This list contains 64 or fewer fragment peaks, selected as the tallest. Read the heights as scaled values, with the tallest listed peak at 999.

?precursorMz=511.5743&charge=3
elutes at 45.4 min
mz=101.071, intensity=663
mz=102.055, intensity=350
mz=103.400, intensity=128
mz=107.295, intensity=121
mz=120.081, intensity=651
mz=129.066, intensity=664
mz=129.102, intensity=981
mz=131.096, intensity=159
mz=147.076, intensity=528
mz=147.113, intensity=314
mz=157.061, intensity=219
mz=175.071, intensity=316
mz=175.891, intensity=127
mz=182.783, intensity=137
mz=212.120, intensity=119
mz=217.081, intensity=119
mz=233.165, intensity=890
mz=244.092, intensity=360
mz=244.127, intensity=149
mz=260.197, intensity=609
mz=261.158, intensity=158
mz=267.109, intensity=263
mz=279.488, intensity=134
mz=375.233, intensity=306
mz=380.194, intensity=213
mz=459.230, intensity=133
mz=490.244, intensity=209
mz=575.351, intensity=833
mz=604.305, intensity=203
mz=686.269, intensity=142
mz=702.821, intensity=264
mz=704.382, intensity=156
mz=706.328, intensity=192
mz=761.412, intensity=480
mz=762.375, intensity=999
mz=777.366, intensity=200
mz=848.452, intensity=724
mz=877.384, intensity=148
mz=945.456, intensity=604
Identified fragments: 101.071 = a2, 102.055 = imm. E, 129.066 = b2, 129.102 = y1-H2O, 147.113 = y1, 260.197 = y2, 490.244 = y4, 702.821 = y13²⁺, 706.328 = y6, 777.366 = y7, 945.456 = y9
Top candidate: GATDDKPAASEDDIK
How sure: 0.99
Mods: none | Chemical formula: C62H101N17O28 | Intensity explained: 36% | Source protein: SKP1-like protein (LOC112273547, A0A2K1IUG6) | Residues: 68-82 | Taxon: Physcomitrium patens | Residues whose order the peaks leave open: G1-A2, T3-K6, P7-A8, S10-E11

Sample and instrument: Organism of origin: Physcomitrium patens. Protease: trypsin. Data were collected with HCD fragmentation on Q Exactive.